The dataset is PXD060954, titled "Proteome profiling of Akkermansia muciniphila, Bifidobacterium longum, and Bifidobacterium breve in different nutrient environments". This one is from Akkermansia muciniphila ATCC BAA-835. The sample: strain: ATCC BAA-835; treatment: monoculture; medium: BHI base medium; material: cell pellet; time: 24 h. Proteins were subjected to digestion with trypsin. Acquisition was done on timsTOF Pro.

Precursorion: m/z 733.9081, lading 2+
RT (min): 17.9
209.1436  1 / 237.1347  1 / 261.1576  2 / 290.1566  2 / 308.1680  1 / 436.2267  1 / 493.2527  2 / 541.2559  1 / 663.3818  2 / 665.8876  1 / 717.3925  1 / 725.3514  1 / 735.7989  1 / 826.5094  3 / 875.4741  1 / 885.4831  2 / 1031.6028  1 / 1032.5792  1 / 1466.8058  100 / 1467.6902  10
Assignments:
| m/z | ion |
|---|---|
| 1466.8058 | precursor |
| 663.3818 | y6 |
| 493.2527 | b5 |
| 261.1576 | y2 |
| 290.1566 | b3-H2O |
| 308.1680 | b3 |
| 237.1347 | b2 |
| 875.4741 | b9 |
| 1031.6028 | y10 |
| 436.2267 | b4 |
| 209.1436 | a2 |
Plausible peptides:
- HVAQGPLTAALFNK (0.90)
Modifications: none; Formula: C67H107N19O18; Protein's organism: Akkermansia muciniphila; Neutral mass: 1465.802 Da